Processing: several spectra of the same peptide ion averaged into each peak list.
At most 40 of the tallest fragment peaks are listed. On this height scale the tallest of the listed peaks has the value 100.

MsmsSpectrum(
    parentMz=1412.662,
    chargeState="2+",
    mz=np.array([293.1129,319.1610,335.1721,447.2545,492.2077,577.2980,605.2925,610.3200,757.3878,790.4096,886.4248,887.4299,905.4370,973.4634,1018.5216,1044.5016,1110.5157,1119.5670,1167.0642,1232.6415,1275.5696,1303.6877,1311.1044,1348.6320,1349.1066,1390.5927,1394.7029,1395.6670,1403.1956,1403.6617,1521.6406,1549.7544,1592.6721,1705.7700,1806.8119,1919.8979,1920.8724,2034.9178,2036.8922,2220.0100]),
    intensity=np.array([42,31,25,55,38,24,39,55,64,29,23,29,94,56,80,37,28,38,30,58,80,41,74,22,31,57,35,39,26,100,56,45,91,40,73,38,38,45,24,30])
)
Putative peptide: AAGYELGKDITLAMDC[Carbamidomethyl]AASEFYKDGK [99%]
PTMs: carbamidomethylation on C16; Elemental formula: C123H190N30O42S2; Share of listed intensity explained: 89%; Cleavages seen: 18 of 25; Species: Escherichia coli; Order taken from the database: A1-E5, G7-K8, C16-A17, G25-K26
Peak labels: 1403.6617: parent-H2O^2; 905.4370: b9; 1592.6721: y14; 1275.5696: y11; 1018.5216: b10; 1311.1044: b24^2; 1806.8119: y16; 757.3878: y6; 1232.6415: b12; 1390.5927: y12; 1521.6406: y13; 973.4634: y8; 610.3200: y5; 447.2545: y4; 2034.9178: y18; 1549.7544: b15; 293.1129: internal YE; 1303.6877: b13; 1705.7700: y15; 605.2925: b6; 1920.8724: b19-H2O; 492.2077: b5; 1119.5670: b11; 1919.8979: y17; 1044.5016: y9; 319.1610: y3; 1167.0642: y21^2; 2220.0100: y20; 887.4299: b9-H2O; 790.4096: b8; 1110.5157: y20^2; 577.2980: a6; 886.4248: y7

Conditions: Sample from Escherichia coli. Precursors were fragmented using HCD.